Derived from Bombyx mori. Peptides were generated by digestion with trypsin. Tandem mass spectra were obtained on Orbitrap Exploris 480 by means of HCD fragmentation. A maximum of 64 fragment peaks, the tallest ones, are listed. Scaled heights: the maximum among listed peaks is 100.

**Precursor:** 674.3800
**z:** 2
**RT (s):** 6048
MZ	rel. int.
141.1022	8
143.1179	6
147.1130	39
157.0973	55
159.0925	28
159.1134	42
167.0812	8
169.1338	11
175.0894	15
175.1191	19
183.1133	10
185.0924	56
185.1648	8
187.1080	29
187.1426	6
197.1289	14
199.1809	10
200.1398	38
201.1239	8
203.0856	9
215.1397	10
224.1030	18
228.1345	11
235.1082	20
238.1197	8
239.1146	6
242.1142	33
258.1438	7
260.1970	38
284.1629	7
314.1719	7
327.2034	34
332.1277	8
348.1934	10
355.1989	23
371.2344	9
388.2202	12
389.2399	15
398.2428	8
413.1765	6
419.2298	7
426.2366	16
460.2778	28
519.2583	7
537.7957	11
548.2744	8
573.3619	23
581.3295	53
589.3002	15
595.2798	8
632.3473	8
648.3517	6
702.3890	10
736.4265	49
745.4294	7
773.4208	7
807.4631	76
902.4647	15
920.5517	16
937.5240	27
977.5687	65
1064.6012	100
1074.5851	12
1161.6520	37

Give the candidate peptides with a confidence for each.
VSPSGLAYLAELK
Confidence: secure

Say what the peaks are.
| m/z | ion |
|---|---|
| 147.1130 | y_1 |
| 157.0973 | internal-SP-CO |
| 159.1134 | a_2 |
| 167.0812 | internal-SP-H2O |
| 185.0924 | internal-SP |
| 187.1080 | b_2 |
| 224.1030 | internal-PSG-H2O |
| 235.1082 | internal-AY |
| 242.1142 | internal-PSG |
| 258.1438 | internal-SGL |
| 260.1970 | y_2 |
| 284.1629 | b_3 |
| 314.1719 | internal-LAE |
| 348.1934 | internal-LAY |
| 355.1989 | internal-PSGL |
| 389.2399 | y_3 |
| 419.2298 | internal-AYLA |
| 426.2366 | internal-PSGLA |
| 460.2778 | y_4 |
| 573.3619 | y_5 |
| 581.3295 | y_11^2 |
| 589.3002 | internal-PSGLAY |
| 736.4265 | y_6 |
| 807.4631 | y_7 |
| 920.5517 | y_8 |
| 977.5687 | y_9 |
| 1064.6012 | y_10 |
| 1161.6520 | y_11 |
Another precursor seems to contribute: KKPVALLM(ox)HGLLGSADDWLLMGPSK (4+, m/z 674.12): y_4 388.2202, y_5 519.2583, y_6 632.3473, y_7 745.4294